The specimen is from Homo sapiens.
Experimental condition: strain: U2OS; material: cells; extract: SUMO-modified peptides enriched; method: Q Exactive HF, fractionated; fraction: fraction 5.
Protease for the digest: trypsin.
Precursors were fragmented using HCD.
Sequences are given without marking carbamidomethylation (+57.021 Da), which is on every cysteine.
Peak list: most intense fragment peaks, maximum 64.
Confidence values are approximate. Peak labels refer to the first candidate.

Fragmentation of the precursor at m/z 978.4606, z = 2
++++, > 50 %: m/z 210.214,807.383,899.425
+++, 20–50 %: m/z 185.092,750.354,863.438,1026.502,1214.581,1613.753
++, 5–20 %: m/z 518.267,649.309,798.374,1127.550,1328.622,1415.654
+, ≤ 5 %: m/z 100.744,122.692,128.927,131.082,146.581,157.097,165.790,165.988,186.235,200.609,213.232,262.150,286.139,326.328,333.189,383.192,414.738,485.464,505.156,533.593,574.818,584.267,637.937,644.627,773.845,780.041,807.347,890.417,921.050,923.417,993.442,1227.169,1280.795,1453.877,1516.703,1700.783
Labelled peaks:
  262.15 y2
  333.19 y3
  518.27 y5
  649.31 y6
  750.35 y7
  863.44 y8
  1026.50 y9
  1127.55 y10
  1214.58 y11
  1328.62 y12
  1415.65 y13
  1516.70 y14
  1613.75 y15
  807.38 y15^2
  1700.78 y16
  899.43 y17^2
  798.37 y15-H2O^2
  890.42 y17-H2O^2
  131.08 a2
  157.10 PS-CO internal
  185.09 PS internal
  286.14 SPT internal
  383.19 PSPT internal
  584.27 PSPTSN internal
Proposed sequence: SAPSPTSNSTYLTMNAASR
Assignment confidence: 99%
Mods: none; Chemical formula: C80H130N24O31S; Intensity explained: 70%; Source protein: Zinc finger protein 462 (ZNF462, Q96JM2); Protein's organism: Homo sapiens